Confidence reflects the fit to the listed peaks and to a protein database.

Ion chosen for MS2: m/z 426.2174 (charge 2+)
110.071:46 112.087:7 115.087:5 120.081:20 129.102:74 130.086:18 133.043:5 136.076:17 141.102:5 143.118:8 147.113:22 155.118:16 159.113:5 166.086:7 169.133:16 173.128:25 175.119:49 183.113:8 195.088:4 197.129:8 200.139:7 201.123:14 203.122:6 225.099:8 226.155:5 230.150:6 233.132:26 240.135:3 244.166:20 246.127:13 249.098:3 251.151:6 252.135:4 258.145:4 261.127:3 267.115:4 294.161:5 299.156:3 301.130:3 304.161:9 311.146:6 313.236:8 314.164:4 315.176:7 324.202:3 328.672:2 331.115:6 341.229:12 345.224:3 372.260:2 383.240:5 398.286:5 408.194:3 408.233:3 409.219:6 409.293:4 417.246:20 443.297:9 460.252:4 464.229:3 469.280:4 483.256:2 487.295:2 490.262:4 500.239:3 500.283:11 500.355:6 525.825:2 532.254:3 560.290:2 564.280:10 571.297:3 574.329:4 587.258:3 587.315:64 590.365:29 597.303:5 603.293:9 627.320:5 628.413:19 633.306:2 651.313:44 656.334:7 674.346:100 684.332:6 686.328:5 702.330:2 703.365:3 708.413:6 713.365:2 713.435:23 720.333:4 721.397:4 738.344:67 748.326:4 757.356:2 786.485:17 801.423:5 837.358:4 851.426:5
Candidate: LSSM[Oxidation]LER, 0.99
Mods: oxidation on M4
Chemical formula: C34H62N10O13S
Monoisotopic mass: 850.4219 Da
Error: -1.9 ppm
Matched intensity: 39%
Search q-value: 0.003
Fragment matches: 175.119 is y1 | 304.161 is y2 | 417.246 is y3 | 564.280 is y4 | 651.313 is y5 | 738.344 is y6 | 201.123 is b2 | 500.283 is y4-CH4SO | 587.315 is y5-CH4SO | 633.306 is y5-H2O | 674.346 is y6-CH4SO | 720.333 is y6-H2O | 183.113 is b2-H2O | 173.128 is a2 | 851.426 is prec | 112.087 is imm R-NH3

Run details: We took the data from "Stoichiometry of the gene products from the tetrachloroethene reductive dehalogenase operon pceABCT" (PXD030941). Digestion: trypsin. Measurements were performed with Orbitrap Exploris 480 as the instrument.